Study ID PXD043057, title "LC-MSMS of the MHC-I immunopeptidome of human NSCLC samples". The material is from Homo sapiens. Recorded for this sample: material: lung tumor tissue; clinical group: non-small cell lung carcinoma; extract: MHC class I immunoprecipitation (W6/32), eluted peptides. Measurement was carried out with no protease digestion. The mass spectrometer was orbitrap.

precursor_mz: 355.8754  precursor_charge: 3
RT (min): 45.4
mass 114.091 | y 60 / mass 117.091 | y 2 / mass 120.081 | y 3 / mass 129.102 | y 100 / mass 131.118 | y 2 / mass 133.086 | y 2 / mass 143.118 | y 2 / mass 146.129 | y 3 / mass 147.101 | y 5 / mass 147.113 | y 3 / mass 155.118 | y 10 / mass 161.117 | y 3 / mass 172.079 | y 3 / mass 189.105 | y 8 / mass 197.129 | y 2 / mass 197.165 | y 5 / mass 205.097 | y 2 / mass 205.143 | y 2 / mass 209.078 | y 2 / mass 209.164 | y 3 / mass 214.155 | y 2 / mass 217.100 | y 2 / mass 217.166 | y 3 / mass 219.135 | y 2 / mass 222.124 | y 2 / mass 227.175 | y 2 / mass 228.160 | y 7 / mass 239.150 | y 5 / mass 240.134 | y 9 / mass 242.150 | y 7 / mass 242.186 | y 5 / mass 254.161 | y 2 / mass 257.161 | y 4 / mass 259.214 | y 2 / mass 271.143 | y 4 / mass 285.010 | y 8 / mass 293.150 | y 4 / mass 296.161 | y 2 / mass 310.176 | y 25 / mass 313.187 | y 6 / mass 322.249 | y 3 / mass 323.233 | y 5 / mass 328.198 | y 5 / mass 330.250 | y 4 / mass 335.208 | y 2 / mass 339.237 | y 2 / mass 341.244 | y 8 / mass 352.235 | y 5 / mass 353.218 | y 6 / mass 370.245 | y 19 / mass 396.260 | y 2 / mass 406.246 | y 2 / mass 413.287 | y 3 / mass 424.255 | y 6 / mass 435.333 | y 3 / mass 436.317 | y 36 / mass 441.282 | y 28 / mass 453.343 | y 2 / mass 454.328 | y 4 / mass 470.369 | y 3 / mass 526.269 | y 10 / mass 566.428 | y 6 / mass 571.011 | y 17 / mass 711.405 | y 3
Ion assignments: 310.176 (y2), 526.269 (y4), 257.161 (b2), 370.245 (b3), 441.282 (b4), 293.150 (y2-NH3), 239.150 (b2-H2O), 240.134 (b2-NH3), 120.081 (b2-H2O²⁺), 352.235 (b3-H2O), 353.218 (b3-NH3), 424.255 (b4-NH3), 413.287 (a4), 313.187 (QLA internal)
Best hit: KQLAVCLKY
Reliability: confident, 99%
Formula: C49H84N12O12S
Calculated monoisotopic mass: 1064.6052 Da
Precursor mass error: -0.8 ppm
Bonds covered: 5 of 8
Protein match: C1GALT1-specific chaperone 1 (C1GALT1C1, Q96EU7)
Residues: 221-229
Protein's organism: Homo sapiens
Residues whose order the peaks leave open: K1-Q2, C6-L7, K8-Y9